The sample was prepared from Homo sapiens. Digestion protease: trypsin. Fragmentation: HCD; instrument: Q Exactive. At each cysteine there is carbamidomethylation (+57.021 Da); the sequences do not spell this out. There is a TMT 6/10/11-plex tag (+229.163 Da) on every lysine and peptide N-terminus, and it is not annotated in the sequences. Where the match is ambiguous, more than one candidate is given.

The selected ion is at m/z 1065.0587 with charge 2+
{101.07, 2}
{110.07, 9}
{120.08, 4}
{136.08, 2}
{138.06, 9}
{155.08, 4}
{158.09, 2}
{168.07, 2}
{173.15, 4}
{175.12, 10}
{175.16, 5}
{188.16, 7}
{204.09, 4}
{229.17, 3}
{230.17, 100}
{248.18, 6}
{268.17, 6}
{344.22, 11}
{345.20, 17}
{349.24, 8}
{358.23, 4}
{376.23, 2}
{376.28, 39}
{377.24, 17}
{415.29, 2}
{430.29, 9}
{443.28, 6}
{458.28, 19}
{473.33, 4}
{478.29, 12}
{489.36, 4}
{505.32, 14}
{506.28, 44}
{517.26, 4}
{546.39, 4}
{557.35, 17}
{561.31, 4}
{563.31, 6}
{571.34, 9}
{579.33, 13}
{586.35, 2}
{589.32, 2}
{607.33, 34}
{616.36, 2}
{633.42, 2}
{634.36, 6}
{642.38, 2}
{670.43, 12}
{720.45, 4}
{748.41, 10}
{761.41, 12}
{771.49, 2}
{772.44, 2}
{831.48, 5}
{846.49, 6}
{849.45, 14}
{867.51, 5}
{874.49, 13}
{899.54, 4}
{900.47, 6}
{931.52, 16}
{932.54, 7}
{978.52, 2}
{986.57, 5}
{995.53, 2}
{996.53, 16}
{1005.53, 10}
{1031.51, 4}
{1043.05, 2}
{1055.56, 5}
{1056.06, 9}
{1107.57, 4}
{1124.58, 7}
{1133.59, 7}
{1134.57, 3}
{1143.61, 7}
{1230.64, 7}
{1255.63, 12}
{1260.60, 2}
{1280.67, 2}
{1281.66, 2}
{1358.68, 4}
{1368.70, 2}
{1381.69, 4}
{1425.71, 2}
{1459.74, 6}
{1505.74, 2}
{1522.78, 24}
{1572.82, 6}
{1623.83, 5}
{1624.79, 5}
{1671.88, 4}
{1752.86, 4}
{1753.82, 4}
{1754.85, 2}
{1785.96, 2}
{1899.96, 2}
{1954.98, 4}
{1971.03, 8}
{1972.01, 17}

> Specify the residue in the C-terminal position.
Lysine, written K.

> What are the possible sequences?
* FETPGIMQFTNEEK	0.99

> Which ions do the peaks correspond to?
  101.07 Imm-Q
  120.08 Imm-F
  155.08 internal PG
  230.17 whole tag
  268.17 internal PGI
  349.24 a1
  376.28 y1
  377.24 b1
  478.29 a2
  505.32 y2
  506.28 b2
  579.33 a3
  589.32 b3-H2O
  607.33 b3
  616.36 y3-H2O
  634.36 y3
  748.41 y4
  761.41 b5
  846.49 a6
  849.45 y5
  874.49 b6
  978.52 y6-H2O
  996.53 y6
  1005.53 b7
  1056.06 p-H2O^2+
  1107.57 y7-NH3
  1124.58 y7
  1133.59 b8
  1255.63 y8
  1280.67 b9
  1368.70 y9
  1381.69 b10
  1425.71 y10
  1505.74 y11-NH3
  1522.78 y11
  1623.83 y12
  1624.79 b12
  1752.86 y13
  1753.82 b13

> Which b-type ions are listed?
b1, b2, b3, b5, b6, b7, b8, b9, b10, b12 and b13.

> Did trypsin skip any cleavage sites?
There are none.